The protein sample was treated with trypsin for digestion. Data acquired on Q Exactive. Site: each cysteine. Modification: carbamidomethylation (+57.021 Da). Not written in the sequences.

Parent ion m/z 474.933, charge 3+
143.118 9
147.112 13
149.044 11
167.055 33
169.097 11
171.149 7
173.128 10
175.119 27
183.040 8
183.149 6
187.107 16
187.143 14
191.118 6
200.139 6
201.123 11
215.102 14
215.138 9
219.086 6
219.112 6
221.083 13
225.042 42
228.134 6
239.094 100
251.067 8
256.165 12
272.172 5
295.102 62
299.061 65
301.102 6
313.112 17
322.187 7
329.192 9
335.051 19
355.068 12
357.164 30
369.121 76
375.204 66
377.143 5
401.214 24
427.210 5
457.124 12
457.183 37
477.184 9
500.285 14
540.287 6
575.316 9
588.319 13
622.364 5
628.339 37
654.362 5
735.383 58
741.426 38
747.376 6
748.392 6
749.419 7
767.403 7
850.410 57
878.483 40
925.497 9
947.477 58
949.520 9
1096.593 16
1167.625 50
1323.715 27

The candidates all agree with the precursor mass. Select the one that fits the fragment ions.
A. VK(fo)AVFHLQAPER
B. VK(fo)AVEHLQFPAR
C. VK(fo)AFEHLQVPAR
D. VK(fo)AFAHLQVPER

D - VK(fo)AFAHLQVPER.

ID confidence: 90%
Fragment ions: 175.12 y1; 256.17 b2; 322.19 internal-AHL; 375.20 internal-K(fo)AF; 401.21 y3; 427.21 internal-AFAH; 500.29 y4; 540.29 y9-NH3^2; 575.32 y10-H2O^2; 628.34 y5; 741.43 y6; 878.48 y7; 949.52 y8; 1096.59 y9; 1167.63 y10; 1323.72 y11